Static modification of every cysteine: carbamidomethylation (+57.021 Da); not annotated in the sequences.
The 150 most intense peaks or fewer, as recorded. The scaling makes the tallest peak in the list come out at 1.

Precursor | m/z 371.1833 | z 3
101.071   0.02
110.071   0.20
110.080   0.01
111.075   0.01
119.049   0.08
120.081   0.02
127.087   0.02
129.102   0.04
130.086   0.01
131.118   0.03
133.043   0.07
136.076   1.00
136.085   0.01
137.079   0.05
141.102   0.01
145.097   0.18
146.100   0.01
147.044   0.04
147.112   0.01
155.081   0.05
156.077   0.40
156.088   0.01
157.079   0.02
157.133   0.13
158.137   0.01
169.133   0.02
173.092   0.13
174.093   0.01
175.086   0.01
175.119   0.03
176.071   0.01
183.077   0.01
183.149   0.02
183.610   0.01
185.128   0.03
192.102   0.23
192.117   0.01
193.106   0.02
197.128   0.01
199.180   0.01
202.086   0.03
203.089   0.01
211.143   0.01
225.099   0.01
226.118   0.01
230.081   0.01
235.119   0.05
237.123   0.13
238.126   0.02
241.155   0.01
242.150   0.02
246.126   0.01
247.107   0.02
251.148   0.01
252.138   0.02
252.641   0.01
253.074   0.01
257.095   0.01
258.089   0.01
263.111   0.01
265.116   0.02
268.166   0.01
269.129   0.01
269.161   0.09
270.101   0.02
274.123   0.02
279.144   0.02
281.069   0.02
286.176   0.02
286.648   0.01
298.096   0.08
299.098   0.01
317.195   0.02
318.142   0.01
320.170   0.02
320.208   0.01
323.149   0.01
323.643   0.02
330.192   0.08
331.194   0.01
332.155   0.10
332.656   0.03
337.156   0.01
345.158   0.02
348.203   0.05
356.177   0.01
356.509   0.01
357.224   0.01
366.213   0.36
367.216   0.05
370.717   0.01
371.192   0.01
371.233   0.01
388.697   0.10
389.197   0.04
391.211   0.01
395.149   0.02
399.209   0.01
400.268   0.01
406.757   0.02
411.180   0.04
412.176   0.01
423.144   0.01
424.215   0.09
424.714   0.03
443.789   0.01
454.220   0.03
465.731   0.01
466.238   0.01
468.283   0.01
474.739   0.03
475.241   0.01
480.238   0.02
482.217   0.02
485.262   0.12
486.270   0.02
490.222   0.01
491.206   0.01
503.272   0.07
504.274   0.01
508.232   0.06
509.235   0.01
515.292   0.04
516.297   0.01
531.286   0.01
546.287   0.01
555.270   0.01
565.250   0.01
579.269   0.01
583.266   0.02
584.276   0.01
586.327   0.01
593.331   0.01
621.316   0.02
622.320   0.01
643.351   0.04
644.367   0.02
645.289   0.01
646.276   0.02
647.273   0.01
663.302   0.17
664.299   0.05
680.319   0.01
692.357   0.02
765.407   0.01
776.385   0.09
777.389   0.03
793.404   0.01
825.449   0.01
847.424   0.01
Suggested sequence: YTALCHPLH (prob. 98%)
Modified residues: only the fixed ones
Monoisotopic mass: 1110.5280 Da
Explained intensity: 76%
Cleavages seen: 8 of 8
Neutral mass: 1110.528 Da
Peptide ends: one end was not made by the enzyme
Stretches of unproven order: none
Ions assigned:
imm. H 110.07
imm. H 13C 111.08
imm. C(cam) 133.04
imm. Y 136.08
imm. Y 13C 137.08
int. TA-CO 145.10
int. TA-CO 13C 146.10
int. TA-H2O 155.08
y1 156.08
int. TA-H2O 13C 156.09
y1 13C 157.08
int. AL-CO 157.13
int. AL-CO 13C 158.14
int. TA 173.09
int. TA 13C 174.09
int. PL-CO 183.15
y3++ 183.61
int. AL 185.13
int. PL 211.14
int. HP 235.12
a2 237.12
a2 13C 238.13
int. LC-CO 246.13
b2-H2O 247.11
y2-H2O 251.15
y4++ 252.14
y4++ 13C 252.64
b2 265.12
int. TAL-H2O 268.17
y2 269.16
int. CH-CO 270.10
int. LC 274.12
int. TAL 286.18
int. CH 298.10
int. CH 13C 299.10
b3-H2O 318.14
y5++ 332.16
y5++ 13C 332.66
int. ALC 345.16
y3-H2O 348.20
y3 366.21
y3 13C 367.22
y6++ 388.70
y6++ 13C 389.20
int. CHP 395.15
int. LCH 411.18
int. LCH 13C 412.18
y7++ 424.22
y7++ 13C 424.71
y8-H2O++ 465.73
y8-H2O++ 13C 466.24
y8++ 474.74
y8++ 13C 475.24
int. ALCH 482.22
y4-H2O 485.26
y4-H2O 13C 486.27
y4 503.27
y4 13C 504.27
int. LCHP 508.23
int. LCHP 13C 509.24
y5 663.30
y5 13C 664.30
y6 776.39
y6 13C 777.39
y7 847.42

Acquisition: Recorded for this sample: run type: standard; material: synthetic tryptic peptide pool. MS/MS on Orbitrap Fusion ETD, fragmentation by HCD. Source: synthetic peptides.